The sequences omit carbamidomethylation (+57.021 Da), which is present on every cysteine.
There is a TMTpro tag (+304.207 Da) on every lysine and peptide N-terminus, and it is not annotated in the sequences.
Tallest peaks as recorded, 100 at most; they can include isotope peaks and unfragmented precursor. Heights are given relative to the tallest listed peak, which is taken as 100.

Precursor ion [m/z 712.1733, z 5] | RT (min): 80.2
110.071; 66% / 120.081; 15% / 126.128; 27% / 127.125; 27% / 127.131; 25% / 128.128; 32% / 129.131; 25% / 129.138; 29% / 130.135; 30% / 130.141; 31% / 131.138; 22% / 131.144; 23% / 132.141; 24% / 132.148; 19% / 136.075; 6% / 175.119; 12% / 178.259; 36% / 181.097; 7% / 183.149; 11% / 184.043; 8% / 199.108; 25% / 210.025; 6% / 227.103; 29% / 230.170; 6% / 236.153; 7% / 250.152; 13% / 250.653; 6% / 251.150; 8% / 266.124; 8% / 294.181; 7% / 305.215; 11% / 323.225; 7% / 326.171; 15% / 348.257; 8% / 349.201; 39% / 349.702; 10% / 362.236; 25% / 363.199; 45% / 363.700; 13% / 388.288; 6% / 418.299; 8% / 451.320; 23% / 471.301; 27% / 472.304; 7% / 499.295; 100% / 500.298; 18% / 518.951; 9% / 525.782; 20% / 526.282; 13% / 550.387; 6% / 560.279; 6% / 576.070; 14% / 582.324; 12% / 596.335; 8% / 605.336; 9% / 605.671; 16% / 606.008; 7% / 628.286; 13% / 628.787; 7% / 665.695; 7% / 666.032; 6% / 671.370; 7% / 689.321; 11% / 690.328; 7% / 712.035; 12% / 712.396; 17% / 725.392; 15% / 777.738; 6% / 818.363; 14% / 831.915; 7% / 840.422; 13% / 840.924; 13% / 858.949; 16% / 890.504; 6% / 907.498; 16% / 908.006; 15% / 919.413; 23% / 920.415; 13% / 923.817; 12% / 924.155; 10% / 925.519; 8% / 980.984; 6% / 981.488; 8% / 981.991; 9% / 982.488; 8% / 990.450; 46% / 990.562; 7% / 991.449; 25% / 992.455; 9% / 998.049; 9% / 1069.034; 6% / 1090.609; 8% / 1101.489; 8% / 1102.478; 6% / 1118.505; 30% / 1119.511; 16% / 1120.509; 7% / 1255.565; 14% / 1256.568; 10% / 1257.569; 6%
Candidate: GHPEPLDLHLGM(ox)FLPTLLHQATEEQQER, 0.99
PTMs: oxidation on M12 | Calculated monoisotopic mass: 3555.8105 Da | Error: +5.5 ppm | Explained intensity: 71% | Backbone bonds with an ion: 14 of 27 | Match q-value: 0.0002 | Neutral mass: 3555.830 Da | Stretches of unproven order: P3-E4, P5-D7, H9-L14, P15-L18, Q25-E27
Fragment assignments: y1 +R at 175.119 | y4 +QQE at 560.279 | y5 +E at 689.321 | y6 +E at 818.363 | y7 +T at 919.413 | y8 +A at 990.450 | y9 +Q at 1118.505 | y10 +H at 1255.565 | y10^2 at 628.286 | y14^2 at 840.422 | b1 +G at 362.236 | b2 +H at 499.295 | b2^2 at 250.152 | b4 +PE at 725.392 | b4^2 at 363.199 | b7^2 +PLD at 525.782 | b8^2 +L at 582.324 | y9-NH3 at 1101.489 | y14-NH3^2 at 831.915 | a2 at 471.301 | int(PT-H2O) at 181.097 | int(PT) at 199.108 | int(PE) at 227.103 | int(LH) at 251.150 | int(HQ) at 266.124 | int(PLD) at 326.171 | immonium H at 110.071 | immonium F at 120.081 | cleaved tag at 305.215 | reporter at 126.128 | reporter at 127.125 | reporter at 127.131 | reporter at 128.128 | reporter at 129.131 | reporter at 129.138 | reporter at 130.135 | reporter at 130.141 | reporter at 131.138 | reporter at 131.144 | reporter at 132.141 | reporter at 132.148 | b2^2+i at 250.653 | b4^2+i at 363.700 | a2+i at 472.304 | b2+i at 500.298 | b7^2+i at 526.282 | y10^2+i at 628.787 | y5+i at 690.328 | y14^2+i at 840.924 | y7+i at 920.415 | y8+i at 991.449 | y8+2i at 992.455 | y9+i at 1119.511 | y9+2i at 1120.509 | y10+i at 1256.568 | y10+2i at 1257.569

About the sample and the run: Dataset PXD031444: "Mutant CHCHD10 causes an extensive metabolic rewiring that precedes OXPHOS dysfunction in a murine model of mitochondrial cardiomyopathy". Organism(s): Mus musculus. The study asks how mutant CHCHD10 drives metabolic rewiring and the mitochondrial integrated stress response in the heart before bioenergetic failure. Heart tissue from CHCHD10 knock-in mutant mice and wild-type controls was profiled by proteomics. The sample: material: heart. The protease here was trypsin. Measured on Orbitrap Fusion Lumos (HCD).